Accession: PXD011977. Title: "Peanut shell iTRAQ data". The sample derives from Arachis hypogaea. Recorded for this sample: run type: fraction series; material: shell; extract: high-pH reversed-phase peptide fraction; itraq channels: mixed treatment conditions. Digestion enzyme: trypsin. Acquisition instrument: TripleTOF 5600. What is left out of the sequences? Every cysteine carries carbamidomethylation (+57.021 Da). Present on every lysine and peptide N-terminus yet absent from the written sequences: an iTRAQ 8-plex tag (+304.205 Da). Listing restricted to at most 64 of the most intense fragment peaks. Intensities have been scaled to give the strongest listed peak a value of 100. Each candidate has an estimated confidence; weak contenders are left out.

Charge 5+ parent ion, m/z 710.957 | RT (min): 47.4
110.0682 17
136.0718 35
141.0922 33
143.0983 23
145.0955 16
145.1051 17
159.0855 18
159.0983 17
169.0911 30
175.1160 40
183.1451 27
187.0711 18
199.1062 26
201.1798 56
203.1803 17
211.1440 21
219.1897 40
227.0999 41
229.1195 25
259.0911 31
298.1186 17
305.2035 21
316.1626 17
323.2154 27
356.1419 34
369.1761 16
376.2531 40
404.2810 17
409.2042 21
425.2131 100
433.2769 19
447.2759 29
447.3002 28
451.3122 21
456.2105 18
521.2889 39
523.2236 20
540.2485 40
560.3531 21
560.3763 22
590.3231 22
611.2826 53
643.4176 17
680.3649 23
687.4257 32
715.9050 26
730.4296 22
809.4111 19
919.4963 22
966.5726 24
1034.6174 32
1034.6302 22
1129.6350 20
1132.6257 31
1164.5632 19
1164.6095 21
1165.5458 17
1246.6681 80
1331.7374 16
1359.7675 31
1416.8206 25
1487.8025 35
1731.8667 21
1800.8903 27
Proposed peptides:
- TDSRPSIANLAGENSIIDNLPEEVVAN(deam)SYR at M+1 40%
- TDSRPSIANLAGEN(deam)SIIDNLPEEVVAN(deam)SYR 30%
- TDSRPSIANLAGENSIIDN(deam)LPEEVVAN(deam)SYR 15%
- something unlisted 15%
Marked peaks (best match): 175.12 y1+ | 425.21 y3+ | 540.25 y4+ | 611.28 y5+ | 809.41 y7+ | 1164.56 y10+ | 521.29 b2+ | 1132.63 b8+ | 1246.67 b9+ | 1359.77 b10+ | 715.91 b11++ | 1487.80 b12+ | 523.22 y4-NH3+ | 1800.89 b15-NH3+